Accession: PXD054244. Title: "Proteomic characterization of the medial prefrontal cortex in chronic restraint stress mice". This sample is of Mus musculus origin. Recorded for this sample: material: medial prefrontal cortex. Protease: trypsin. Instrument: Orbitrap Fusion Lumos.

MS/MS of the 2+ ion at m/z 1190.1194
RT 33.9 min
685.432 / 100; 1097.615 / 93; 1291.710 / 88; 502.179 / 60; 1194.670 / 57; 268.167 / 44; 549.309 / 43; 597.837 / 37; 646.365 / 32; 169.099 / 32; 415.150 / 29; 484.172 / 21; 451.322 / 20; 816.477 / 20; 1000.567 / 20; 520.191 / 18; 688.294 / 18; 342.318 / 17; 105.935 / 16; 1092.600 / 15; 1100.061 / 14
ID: (+42.01)-SSDTSPAVVTTPPPPSMPHK(+304.21) (0.90)
Mods: acetylation on the N-terminus and a TMTpro tag on K20 | Chemical formula: C98[13C]7H168N24[15N]2O34S | Calculated mass: 2378.2113 Da | Intensity explained: 73% | Backbone bonds with an ion: 8 of 19 | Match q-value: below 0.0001 | Order taken from the database: S1-S5, P6-T11, P15-S16, P18-H19
Fragment annotation:
169.10 internal-PA
268.17 internal-PAV
415.15 b4-H2O
451.32 y1
502.18 b5-H2O
520.19 b5
685.43 y3
816.48 y4
1000.57 y6
1097.62 y7
1194.67 y8
1291.71 y9